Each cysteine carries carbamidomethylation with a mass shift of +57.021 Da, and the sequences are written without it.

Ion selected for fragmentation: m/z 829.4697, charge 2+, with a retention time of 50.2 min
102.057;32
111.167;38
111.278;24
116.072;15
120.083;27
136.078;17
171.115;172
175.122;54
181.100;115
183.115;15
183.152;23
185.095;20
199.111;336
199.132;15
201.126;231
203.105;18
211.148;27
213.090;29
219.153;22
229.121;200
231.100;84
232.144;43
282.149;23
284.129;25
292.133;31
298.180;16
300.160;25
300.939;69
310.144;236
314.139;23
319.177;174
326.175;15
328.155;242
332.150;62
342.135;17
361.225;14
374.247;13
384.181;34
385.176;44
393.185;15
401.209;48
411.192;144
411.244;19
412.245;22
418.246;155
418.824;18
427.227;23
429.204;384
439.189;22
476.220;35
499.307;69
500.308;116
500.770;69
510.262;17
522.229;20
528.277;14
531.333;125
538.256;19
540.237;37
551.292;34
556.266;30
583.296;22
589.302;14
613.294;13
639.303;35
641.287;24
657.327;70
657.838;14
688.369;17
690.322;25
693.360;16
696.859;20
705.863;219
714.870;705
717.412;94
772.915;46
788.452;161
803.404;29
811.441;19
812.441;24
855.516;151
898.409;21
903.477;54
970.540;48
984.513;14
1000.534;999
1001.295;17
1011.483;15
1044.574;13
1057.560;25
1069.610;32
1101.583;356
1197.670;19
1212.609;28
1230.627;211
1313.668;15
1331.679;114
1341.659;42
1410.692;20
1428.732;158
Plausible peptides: {"IPSYQVDPGQVISVR": "likely, 65%"}
Precursor neutral mass: 1656.925 Da
Peak identities:
136.078 → imm. Y
175.122 → y1
183.152 → a2
211.148 → b2
298.180 → b3
361.225 → y3
589.302 → b5
688.369 → b6
772.915 → y14(2+)
803.404 → b7
855.516 → y8
970.540 → y9
1069.610 → y10
1197.670 → y11

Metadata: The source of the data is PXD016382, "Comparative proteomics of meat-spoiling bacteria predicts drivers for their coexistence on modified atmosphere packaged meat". Sample conditions: material: bacterial cells; medium: meat simulation medium; time: exponential growth phase. Proteolysis was carried out with trypsin. Acquisition details: instrument Q Exactive HF-X, fragmentation HCD.